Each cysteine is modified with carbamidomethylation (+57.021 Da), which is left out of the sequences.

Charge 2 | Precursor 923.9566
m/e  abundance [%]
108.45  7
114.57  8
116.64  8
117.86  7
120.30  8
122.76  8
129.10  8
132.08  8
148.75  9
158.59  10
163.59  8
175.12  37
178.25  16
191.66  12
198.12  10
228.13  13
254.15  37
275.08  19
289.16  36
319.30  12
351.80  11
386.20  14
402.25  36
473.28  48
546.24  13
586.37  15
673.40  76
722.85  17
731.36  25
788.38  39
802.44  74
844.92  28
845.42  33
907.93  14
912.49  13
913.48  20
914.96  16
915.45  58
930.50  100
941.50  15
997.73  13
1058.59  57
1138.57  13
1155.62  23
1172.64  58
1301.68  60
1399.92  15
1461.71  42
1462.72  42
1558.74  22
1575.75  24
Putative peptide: GTLNCENKQESLAINR 50%; alternatively GTLNCENKQESLALNR 50%
These differ only by I and L, which have the same mass.
Neutral mass: 1845.899 Da
Peak labels, taking the likeliest candidate: y8 930.50; y6 673.40; y7 802.44; y11 1301.68; precursor-NH3 2+ 915.45; y10 1172.64; y9 1058.59; y4 473.28; y12 13C 1462.72; y12 1461.71; y13 2+ 788.38; y1 175.12; b3-H2O 254.15; y3 402.25; y2 289.16; y14 2+ 13C 845.42; y14 2+ 844.92; y12 2+ 731.36; y13 1575.75; y10-NH3 1155.62; b14 1558.74; y8-NH3 913.48; int NC 275.08; y12-NH3 2+ 722.85; precursor-H2O 2+ 914.96; y5 586.37; b4 386.20; int LN 228.13; y8-H2O 912.49; b5 546.24

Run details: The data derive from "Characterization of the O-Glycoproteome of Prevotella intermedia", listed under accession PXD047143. Sample from Prevotella intermedia ATCC 25611 = DSM 20706. The sample: strain: ATCC 25611. The enzyme used for digestion was trypsin. Acquisition instrument: Orbitrap Fusion Lumos.